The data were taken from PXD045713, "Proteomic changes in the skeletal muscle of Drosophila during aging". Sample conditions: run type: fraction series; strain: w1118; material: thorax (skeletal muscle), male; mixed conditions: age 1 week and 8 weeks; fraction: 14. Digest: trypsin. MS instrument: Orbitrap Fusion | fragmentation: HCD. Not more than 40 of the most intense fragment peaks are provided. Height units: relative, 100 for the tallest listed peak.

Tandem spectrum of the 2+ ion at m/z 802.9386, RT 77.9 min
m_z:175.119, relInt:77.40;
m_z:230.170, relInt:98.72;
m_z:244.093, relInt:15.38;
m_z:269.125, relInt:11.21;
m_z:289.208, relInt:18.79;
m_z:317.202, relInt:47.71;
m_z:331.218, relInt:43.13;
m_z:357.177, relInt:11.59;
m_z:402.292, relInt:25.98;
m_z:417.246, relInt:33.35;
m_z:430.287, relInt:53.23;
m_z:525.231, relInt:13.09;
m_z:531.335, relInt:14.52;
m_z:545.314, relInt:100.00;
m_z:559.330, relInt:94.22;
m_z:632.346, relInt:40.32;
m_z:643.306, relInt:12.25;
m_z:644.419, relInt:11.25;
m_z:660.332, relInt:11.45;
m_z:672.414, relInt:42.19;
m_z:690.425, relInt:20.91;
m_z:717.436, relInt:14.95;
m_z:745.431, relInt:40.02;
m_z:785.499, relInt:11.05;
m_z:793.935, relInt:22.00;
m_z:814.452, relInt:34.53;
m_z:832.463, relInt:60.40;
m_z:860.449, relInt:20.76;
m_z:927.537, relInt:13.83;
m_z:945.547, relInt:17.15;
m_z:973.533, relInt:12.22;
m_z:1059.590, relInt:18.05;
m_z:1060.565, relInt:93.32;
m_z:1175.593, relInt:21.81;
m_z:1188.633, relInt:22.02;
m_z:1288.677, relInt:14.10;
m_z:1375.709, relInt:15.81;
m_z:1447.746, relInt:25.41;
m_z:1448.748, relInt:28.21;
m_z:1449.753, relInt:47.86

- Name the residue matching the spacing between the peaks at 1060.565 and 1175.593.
  Gap: 115.028 | Match: aspartate (D) | Residue mass: 115.027

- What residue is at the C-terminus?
  Arginine, i.e. R.

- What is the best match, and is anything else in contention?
  1. (+229.16)-SLDSLSINELER (prob. 0.99)

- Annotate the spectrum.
  175.119: y1 | 230.170: tag ion | 244.093: internal NE | 289.208: a1 | 317.202: b1 | 357.177: internal INE | 402.292: a2 | 417.246: y3 | 430.287: b2 | 545.314: b3 | 632.346: b4 | 643.306: y5-NH3 | 660.332: y5 | 717.436: a5 | 745.431: b5 | 793.935: prec-H2O^2+ | 814.452: b6-H2O | 832.463: b6 | 860.449: y7 | 927.537: b7-H2O | 945.547: b7 | 973.533: y8 | 1059.590: b8 | 1060.565: y9 | 1175.593: y10 | 1188.633: b9 | 1288.677: y11

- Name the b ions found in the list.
  b1, b2, b3, b4, b5, b6, b7, b8 and b9.